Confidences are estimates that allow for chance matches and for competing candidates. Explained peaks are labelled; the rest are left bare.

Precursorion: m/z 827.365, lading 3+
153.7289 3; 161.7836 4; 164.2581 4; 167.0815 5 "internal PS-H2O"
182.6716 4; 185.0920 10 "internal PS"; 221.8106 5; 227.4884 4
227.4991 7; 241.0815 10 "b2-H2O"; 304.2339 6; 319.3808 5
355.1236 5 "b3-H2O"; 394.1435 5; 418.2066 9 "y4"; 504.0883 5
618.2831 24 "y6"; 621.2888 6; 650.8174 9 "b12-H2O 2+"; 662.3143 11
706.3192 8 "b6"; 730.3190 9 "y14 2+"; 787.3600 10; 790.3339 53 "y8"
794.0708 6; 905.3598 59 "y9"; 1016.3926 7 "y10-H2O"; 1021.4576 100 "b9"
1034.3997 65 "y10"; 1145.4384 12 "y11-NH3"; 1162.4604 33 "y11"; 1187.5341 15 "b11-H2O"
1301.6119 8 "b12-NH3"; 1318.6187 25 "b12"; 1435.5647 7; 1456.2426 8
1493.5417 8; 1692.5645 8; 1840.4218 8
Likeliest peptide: EENPVHSVEPSIQEN(deam)GDEAGEGR 90%
Formula: C100H154N30O44; Calculated monoisotopic mass: 2479.0735 Da; Backbone bonds with an ion: 8 of 22; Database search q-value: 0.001; Protein: Vigilin (Hdlbp, Q8VDJ3); Residues: 913-935; Organism: Mus musculus; Precursor neutral mass: 2479.073 Da; Stretches of unproven order: E1-H6, S7-E9, P10-I12, G16-D17, E18-A19, G20-R23

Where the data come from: The sample material stems from Mus musculus. Proteolytic enzyme: trypsin. Recorded on Q Exactive HF. Charge deconvolution was applied to those fragments whose charge was readable.